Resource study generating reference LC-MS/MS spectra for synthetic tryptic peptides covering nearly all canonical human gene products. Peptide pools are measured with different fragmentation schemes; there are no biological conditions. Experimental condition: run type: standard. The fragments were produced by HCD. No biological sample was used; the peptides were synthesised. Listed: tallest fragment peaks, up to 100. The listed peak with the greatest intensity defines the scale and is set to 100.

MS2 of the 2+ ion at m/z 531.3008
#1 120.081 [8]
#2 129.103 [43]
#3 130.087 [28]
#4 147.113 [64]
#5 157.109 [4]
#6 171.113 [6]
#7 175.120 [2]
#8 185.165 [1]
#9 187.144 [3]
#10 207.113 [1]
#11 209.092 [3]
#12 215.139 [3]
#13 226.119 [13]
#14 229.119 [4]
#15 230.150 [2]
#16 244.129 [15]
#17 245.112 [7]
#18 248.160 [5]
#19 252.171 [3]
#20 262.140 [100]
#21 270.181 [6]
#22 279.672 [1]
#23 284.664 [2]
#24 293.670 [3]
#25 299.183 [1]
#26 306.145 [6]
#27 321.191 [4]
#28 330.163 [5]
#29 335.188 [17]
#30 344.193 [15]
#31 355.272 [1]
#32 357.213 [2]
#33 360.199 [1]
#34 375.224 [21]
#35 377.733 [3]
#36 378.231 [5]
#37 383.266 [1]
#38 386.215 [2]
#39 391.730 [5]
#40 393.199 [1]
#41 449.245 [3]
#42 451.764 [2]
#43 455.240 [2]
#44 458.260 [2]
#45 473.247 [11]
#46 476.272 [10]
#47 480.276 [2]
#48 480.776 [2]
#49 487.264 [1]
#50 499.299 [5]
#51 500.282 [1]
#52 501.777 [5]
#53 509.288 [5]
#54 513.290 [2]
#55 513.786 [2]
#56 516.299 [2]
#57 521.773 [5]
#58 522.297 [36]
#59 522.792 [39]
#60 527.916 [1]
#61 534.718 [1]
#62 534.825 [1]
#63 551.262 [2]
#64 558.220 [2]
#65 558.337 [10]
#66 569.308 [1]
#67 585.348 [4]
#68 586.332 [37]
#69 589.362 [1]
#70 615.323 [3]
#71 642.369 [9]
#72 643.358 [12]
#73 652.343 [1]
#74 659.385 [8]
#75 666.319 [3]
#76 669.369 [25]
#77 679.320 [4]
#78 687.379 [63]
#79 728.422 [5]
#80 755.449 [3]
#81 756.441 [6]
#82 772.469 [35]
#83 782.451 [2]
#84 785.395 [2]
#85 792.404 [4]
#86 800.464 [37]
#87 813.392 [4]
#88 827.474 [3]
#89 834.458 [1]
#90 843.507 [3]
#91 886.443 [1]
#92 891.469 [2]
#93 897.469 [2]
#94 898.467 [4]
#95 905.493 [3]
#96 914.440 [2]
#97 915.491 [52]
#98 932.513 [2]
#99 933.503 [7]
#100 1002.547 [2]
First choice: RAASSLTIDK
Certainty: almost certain, 99%
PTMs: none | Bonds covered: 9 of 9 | Order not fixed by the main ion series: none
Peak labels: 129.103 (y1-H2O); 130.087 (y1-NH3); 147.113 (y1); 187.144 (int. LT-CO); 215.139 (int. LT); 229.119 (int. ID); 244.129 (y2-H2O); 245.112 (y2-NH3); 262.140 (y2); 284.664 (b6-H2O^2); 293.670 (b6^2); 299.183 (b3); 335.188 (b7-H2O^2); 344.193 (b7^2); 357.213 (y3-H2O); 375.224 (y3); 386.215 (b4); 391.730 (b8-H2O^2); 449.245 (b9-H2O^2); 455.240 (b5-H2O); 458.260 (y4-H2O); 473.247 (b5); 476.272 (y4); 522.297 (precursor-H2O^2); 522.792 (precursor-NH3^2); 558.337 (a6); 569.308 (b6-NH3); 586.332 (b6); 589.362 (y5); 659.385 (a7); 669.369 (b7-H2O); 687.379 (b7); 772.469 (a8); 782.451 (b8-H2O); 800.464 (b8); 834.458 (y8); 898.467 (b9-NH3); 905.493 (y9); 915.491 (b9)